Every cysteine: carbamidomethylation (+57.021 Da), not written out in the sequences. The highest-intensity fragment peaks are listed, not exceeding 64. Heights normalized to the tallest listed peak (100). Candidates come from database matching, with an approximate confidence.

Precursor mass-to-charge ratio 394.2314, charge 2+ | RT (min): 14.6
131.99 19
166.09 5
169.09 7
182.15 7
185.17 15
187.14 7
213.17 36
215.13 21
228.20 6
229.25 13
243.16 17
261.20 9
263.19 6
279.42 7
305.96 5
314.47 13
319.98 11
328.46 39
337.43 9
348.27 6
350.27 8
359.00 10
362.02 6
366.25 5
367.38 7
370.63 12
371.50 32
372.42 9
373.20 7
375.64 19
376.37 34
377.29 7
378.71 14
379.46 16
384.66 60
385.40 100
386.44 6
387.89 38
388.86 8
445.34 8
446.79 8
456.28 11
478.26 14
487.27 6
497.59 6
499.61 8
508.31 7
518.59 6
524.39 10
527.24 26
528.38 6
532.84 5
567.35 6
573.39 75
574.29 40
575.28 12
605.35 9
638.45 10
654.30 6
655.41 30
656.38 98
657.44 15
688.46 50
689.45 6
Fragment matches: {"131.99": "y1+", "261.20": "y2+", "445.34": "y4+", "573.39": "y5+", "688.46": "y6+", "215.13": "b2+", "527.24": "b5+", "656.38": "b6+", "243.16": "y2-H2O+", "638.45": "b6-H2O+", "187.14": "a2+", "385.40": "p-H2O++", "528.38": "b5+ isotope", "657.44": "b6+ isotope", "689.45": "y6+ isotope"}
Ranked matches: {"VDKALEL": 0.40, "VDLKAEL": 0.30, "VDKLAEL": 0.10, "something unlisted": 0.20}
More than one sequence is compatible with the scan.

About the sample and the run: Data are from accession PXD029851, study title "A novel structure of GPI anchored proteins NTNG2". Species of origin: Homo sapiens. Conditions of this sample: strain: Expi293F; material: purified protein from PI-PLC-released cell supernatant; genotype: transient expression of HA-NTNG2; extract: HA affinity purification, in-gel chymotrypsin digest. Digestion enzyme: chymotrypsin. Note that the instrument was LTQ Orbitrap Velos. Expect fragment mass errors of up to 0.5 m/z.